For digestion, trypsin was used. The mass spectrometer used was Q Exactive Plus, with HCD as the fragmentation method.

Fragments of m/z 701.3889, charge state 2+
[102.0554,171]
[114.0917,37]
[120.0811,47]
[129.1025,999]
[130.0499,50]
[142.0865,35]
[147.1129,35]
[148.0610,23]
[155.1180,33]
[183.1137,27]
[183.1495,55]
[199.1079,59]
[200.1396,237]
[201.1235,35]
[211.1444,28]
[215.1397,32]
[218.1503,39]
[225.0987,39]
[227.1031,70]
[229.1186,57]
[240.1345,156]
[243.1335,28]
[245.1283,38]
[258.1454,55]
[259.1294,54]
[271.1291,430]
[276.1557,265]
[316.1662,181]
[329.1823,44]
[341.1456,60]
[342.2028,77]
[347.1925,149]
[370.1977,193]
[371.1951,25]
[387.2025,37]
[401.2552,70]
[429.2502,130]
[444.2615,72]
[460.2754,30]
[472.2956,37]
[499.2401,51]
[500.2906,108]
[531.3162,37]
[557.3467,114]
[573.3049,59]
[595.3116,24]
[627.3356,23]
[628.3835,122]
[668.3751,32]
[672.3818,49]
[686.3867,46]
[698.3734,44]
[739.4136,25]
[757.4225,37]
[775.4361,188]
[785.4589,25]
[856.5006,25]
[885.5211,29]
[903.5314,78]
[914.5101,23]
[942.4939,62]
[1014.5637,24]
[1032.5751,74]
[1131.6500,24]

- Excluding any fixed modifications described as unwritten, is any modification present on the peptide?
  Yes, the peptide bears formylation on the N-terminus.

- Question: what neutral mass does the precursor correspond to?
  1400.763 Da, where the mass equals 2 times (m/z − 1.00728).

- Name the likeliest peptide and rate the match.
  [+27.9949]-IEVEKPFAIAKE (highly likely)

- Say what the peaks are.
    102.0554 immonium E
  114.0917 a1
  120.0811 immonium F
  130.0499 y1-H2O
  142.0865 b1
  148.0610 y1
  243.1335 a2
  258.1454 y2-H2O
  259.1294 y2-NH3
  271.1291 b2
  276.1557 y2
  316.1662 PFA internal
  329.1823 y3-H2O
  342.2028 a3
  347.1925 y3
  370.1977 b3
  429.2502 PFAI internal
  444.2615 KPFA internal
  460.2754 y4
  499.2401 b4
  500.2906 PFAIA internal
  531.3162 y5
  627.3356 b5
  628.3835 PFAIAK internal
  757.4225 y7-H2O
  775.4361 y7
  885.5211 y8-H2O
  903.5314 y8
  942.4939 b8
  1014.5637 y9-H2O
  1032.5751 y9
  1131.6500 y10

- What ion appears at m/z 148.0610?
  The signal at m/z 148.0610 is annotated y1: the last residue (E), charge 1+.